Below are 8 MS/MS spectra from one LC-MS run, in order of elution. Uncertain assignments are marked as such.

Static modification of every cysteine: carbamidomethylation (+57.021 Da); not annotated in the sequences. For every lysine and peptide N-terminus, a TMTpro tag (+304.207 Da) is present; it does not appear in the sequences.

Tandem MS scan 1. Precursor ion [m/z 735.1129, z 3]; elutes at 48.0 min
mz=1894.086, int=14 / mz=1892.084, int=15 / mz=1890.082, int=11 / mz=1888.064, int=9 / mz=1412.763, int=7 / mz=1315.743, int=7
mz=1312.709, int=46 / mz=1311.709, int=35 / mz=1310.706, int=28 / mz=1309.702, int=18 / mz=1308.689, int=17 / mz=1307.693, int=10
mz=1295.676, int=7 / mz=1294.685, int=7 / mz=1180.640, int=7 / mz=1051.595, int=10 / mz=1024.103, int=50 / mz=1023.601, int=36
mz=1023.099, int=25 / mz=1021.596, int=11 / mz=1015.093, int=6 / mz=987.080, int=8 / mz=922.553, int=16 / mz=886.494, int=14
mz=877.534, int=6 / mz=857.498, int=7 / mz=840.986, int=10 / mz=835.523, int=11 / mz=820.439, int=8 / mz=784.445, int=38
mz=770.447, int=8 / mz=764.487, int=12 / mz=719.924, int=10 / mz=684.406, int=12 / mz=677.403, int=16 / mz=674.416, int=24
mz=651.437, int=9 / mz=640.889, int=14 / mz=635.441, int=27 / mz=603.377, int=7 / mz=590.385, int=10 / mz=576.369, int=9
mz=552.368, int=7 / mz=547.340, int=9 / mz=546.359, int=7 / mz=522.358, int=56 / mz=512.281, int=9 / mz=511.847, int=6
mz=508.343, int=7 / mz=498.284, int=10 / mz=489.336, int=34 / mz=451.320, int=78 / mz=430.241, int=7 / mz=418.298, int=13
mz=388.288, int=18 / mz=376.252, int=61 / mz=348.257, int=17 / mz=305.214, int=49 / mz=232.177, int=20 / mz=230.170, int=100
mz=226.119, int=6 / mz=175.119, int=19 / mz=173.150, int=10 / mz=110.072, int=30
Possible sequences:
1) AITKEESAEIAK via the M+1 peak | very strong
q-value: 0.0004
Annotated peaks:
451.320  y1
522.358  y2
635.441  y3
764.487  y4
835.523  y5
922.553  y6
1051.595  y7
1180.640  y8
857.498  y10²⁺
376.252  b1
489.336  b2
590.385  b3
511.847  b4²⁺
576.369  b5²⁺
640.889  b6²⁺
684.406  b7²⁺
719.924  b8²⁺
784.445  b9²⁺
840.986  b10²⁺
348.257  a1
305.214  whole tag

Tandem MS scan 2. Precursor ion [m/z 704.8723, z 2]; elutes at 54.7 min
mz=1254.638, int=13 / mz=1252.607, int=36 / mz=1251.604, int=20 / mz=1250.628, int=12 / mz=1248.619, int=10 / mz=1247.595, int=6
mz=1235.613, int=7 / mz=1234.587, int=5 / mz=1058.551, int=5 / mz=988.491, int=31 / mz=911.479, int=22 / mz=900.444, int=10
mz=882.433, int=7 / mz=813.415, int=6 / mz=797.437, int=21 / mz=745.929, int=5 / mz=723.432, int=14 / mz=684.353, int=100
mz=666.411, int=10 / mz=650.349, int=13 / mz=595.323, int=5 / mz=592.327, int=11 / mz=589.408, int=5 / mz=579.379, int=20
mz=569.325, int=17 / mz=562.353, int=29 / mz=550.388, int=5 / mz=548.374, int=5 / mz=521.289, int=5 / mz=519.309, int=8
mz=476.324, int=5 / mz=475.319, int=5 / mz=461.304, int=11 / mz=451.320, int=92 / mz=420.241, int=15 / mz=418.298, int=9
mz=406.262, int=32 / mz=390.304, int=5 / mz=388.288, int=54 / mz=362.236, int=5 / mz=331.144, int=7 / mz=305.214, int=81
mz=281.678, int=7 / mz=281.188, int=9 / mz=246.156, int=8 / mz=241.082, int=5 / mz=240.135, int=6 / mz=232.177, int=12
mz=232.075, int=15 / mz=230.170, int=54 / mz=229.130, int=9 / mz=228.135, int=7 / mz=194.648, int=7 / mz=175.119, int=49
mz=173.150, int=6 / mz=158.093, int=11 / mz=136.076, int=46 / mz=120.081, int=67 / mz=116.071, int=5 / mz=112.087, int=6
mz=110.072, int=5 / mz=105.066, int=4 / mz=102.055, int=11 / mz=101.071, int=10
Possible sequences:
1) DVMYSYVAR via the M+1 peak | very strong
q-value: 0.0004
Annotated peaks:
175.119  y1
246.156  y2
595.323  y5
988.491  y8
420.241  b1
519.309  b2
650.349  b3
813.415  b4
900.444  b5
158.093  y1-NH3
229.130  y2-NH3
882.433  b5-H2O
112.087  imm. R-NH3
136.076  imm. Y
305.214  whole tag

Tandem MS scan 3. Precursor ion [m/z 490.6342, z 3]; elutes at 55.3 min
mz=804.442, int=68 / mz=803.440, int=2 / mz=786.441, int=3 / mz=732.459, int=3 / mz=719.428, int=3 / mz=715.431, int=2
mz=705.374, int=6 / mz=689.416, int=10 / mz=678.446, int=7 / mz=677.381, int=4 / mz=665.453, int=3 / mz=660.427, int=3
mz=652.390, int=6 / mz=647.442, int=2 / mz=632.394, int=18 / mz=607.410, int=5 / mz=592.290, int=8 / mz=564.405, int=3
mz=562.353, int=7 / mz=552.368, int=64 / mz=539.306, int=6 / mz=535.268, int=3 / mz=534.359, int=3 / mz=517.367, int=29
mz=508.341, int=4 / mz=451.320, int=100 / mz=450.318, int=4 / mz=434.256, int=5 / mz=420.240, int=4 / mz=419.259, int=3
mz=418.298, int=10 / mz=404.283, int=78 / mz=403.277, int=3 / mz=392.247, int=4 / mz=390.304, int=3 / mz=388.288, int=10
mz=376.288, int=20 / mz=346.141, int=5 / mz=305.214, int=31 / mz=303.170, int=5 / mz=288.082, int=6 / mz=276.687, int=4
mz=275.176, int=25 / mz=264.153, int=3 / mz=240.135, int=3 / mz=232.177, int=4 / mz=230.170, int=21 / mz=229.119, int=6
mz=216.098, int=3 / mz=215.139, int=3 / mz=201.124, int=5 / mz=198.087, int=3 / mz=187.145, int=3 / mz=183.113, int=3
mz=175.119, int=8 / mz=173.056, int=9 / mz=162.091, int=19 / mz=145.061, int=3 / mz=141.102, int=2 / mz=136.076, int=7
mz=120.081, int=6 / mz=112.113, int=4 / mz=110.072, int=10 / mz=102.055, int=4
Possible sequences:
1) VIDGDLTK via the M+1 peak | very strong
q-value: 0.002
Annotated peaks:
451.320  y1
552.368  y2
276.687  y2²⁺
665.453  y3
404.283  b1
517.367  b2
632.394  b3
689.416  b4
804.442  b5
534.359  y2-H2O
647.442  y3-H2O
376.288  a1
145.061  internal DG-CO
173.056  internal DG
187.145  internal LT-CO
201.124  internal ID-CO
215.139  internal LT
229.119  internal ID
288.082  internal DGD
305.214  whole tag

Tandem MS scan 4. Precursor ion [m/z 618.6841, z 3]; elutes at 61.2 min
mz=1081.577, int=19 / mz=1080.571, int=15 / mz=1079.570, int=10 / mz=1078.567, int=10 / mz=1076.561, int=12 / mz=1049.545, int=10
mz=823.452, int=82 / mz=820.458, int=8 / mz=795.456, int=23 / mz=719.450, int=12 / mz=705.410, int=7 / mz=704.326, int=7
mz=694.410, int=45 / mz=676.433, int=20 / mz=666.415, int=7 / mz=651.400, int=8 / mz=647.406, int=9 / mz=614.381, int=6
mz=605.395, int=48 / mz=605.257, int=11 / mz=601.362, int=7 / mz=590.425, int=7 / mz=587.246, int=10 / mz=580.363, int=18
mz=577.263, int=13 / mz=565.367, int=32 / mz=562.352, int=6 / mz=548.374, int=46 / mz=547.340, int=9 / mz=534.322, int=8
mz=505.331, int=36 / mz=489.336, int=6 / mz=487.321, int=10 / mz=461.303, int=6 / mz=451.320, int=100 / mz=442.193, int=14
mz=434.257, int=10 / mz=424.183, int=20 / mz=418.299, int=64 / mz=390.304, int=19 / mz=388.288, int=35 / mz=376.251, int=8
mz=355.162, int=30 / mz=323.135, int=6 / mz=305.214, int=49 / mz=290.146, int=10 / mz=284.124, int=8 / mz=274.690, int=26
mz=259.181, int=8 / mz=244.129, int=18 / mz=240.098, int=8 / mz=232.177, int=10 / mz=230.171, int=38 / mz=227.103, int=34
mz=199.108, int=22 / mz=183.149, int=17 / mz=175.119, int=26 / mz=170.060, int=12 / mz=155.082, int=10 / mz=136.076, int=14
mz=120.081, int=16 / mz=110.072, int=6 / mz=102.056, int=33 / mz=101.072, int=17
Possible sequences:
1) LFEEPEQAGPK via the M+1 peak | very strong
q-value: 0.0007
Annotated peaks:
451.320  y1
548.374  y2
274.690  y2²⁺
605.395  y3
676.433  y4
418.299  b1
565.367  b2
694.410  b3
823.452  b4
1049.545  b6
390.304  a1
666.415  a3
795.456  a4
155.082  internal GP
199.108  internal EP-CO
227.103  internal EP
355.162  internal PEQ
101.072  imm. Q
102.056  imm. E
120.081  imm. F
305.214  whole tag

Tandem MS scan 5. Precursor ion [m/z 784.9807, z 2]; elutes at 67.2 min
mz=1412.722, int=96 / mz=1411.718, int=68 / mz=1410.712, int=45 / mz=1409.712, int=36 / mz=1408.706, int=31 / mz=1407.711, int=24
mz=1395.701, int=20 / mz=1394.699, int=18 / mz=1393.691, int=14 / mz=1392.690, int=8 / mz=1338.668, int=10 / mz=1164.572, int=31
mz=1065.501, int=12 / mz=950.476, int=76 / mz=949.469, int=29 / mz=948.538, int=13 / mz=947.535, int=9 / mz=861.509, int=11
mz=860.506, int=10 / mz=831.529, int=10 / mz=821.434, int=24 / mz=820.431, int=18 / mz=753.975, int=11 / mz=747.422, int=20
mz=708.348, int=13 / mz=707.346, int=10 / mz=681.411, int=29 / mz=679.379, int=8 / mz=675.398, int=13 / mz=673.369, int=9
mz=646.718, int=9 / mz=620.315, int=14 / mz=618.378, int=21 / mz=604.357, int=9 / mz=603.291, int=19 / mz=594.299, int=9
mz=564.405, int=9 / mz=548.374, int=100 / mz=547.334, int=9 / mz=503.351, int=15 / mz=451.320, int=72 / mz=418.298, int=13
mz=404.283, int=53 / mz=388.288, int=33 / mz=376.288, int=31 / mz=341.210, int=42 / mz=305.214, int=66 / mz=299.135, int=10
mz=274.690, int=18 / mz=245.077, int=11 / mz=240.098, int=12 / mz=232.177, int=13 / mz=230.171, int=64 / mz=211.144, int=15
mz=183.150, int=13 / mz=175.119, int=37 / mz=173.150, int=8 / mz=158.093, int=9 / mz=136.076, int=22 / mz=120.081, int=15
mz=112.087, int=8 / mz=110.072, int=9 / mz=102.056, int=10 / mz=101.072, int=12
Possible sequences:
1) GLEAVETLK via the M+1 peak | weak
Annotated peaks:
451.320  y1
564.405  y2
547.334  y7²⁺
604.357  b3
675.398  b4
102.056  imm. E
305.214  whole tag

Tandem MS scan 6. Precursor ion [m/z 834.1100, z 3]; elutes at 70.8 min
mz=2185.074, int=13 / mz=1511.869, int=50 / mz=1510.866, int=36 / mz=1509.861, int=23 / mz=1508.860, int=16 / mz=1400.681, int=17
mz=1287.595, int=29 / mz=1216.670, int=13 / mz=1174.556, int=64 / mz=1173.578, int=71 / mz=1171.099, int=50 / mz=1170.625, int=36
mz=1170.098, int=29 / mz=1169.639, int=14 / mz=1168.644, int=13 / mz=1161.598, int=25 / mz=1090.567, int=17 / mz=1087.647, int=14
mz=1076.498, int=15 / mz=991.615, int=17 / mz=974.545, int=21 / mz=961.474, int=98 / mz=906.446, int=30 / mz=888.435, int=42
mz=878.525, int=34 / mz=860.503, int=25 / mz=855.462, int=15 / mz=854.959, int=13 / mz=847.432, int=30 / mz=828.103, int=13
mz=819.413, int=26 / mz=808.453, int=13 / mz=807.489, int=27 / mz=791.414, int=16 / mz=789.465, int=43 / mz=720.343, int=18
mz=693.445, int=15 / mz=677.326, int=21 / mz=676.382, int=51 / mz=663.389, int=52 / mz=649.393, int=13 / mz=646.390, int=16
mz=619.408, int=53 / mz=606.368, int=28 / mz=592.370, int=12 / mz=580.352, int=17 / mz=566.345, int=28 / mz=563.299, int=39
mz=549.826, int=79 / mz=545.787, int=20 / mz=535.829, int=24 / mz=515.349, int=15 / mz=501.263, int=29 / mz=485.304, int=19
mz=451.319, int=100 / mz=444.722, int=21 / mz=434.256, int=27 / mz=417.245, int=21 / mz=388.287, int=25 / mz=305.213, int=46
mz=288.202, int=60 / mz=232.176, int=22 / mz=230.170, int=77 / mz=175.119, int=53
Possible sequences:
1) KTMEINPDNGIMEELR via the M+2 peak | very strong
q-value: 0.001
Annotated peaks:
175.119  y1
288.202  y2
417.245  y3
677.326  y5
847.432  y7
961.474  y8
1076.498  y9
1287.595  y11
1400.681  y12
485.304  b3²⁺
549.826  b4²⁺
606.368  b5²⁺
663.389  b6²⁺
854.959  b10²⁺
305.213  whole tag
855.462  b10²⁺ M+1

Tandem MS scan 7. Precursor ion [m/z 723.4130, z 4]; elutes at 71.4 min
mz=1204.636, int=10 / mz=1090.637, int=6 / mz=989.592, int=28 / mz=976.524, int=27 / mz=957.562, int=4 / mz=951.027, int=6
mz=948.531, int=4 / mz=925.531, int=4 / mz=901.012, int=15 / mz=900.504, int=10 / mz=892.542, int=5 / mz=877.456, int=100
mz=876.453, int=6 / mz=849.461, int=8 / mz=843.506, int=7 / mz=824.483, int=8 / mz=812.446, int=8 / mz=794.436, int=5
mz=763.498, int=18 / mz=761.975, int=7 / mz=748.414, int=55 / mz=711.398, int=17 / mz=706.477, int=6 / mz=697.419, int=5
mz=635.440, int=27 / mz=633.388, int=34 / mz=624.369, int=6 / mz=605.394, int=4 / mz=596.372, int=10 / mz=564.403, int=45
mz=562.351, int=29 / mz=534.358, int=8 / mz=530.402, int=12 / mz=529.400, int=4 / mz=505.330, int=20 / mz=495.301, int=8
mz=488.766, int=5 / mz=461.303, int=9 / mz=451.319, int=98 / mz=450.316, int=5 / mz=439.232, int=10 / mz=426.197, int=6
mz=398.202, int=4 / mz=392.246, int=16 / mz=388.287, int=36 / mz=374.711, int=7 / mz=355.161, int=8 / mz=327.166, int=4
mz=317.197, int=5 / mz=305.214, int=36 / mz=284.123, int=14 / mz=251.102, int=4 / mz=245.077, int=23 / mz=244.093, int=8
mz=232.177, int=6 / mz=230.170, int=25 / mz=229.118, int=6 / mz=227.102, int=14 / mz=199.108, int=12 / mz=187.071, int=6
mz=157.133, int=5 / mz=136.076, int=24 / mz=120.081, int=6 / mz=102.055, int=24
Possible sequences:
1) SLGADEVLDYKTPEGAALK via the M+1 peak | very strong
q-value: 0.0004
Annotated peaks:
451.319  y1
564.403  y2
635.440  y3
706.477  y4
763.498  y5
892.542  y6
989.592  y7
495.301  y7²⁺
1090.637  y8
761.975  y9²⁺
843.506  y10²⁺
901.012  y11²⁺
957.562  y12²⁺
392.246  b1
505.330  b2
562.351  b3
633.388  b4
748.414  b5
877.456  b6
976.524  b7
1204.636  b9
900.504  b11²⁺
951.027  b12²⁺
534.358  a3
605.394  a4
849.461  a6
948.531  a7
187.071  internal AD
199.108  internal TP
227.102  internal PE
229.118  internal EV
244.093  internal GAD
245.077  internal DE
284.123  internal PEG
355.161  internal PEGA
426.197  internal PEGAA
596.372  internal YK
697.419  internal YKT
711.398  internal DYK
812.446  internal DYKT
824.483  internal LDYK
102.055  imm. E
136.076  imm. Y
305.214  whole tag

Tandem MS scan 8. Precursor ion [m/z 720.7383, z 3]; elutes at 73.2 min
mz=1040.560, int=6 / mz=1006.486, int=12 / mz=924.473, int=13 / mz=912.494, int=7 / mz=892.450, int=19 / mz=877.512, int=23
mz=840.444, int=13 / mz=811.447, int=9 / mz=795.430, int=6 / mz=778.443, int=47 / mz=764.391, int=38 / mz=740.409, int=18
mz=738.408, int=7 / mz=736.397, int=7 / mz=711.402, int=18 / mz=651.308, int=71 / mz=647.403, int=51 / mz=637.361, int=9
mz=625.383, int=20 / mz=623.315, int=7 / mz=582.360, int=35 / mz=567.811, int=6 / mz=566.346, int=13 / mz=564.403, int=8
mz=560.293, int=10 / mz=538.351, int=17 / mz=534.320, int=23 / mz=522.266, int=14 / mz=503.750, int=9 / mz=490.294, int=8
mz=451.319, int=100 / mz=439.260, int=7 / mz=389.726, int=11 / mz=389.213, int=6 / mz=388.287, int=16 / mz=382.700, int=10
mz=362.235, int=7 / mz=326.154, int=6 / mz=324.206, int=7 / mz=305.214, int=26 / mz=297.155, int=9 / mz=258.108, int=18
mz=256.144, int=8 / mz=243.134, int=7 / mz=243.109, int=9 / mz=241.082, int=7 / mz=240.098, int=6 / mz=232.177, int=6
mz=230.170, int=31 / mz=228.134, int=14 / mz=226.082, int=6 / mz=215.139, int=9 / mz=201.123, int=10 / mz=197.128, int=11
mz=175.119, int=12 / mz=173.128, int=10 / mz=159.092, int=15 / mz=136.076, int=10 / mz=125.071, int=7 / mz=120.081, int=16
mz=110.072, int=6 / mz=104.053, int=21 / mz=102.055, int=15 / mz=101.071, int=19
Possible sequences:
1) TQIMVQELTADSSK via the M+1 peak | very strong
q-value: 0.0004
Annotated peaks:
451.319  y1
538.351  y2
625.383  y3
740.409  y4
811.447  y5
912.494  y6
534.320  b2
647.403  b3
778.443  b4
877.512  b5
101.071  imm. Q
102.055  imm. E
104.053  imm. M
305.214  whole tag

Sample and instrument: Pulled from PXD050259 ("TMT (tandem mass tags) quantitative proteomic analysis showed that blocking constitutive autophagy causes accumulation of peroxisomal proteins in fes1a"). The biological source of the sample is Arabidopsis thaliana. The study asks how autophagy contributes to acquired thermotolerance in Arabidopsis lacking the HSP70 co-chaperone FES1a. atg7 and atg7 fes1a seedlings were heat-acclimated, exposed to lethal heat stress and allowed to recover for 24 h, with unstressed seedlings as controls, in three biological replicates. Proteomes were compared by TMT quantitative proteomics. Sample conditions: material: seedlings; medium: MS solid medium. The protein sample was treated with trypsin for digestion. Measured on Q Exactive HF (HCD).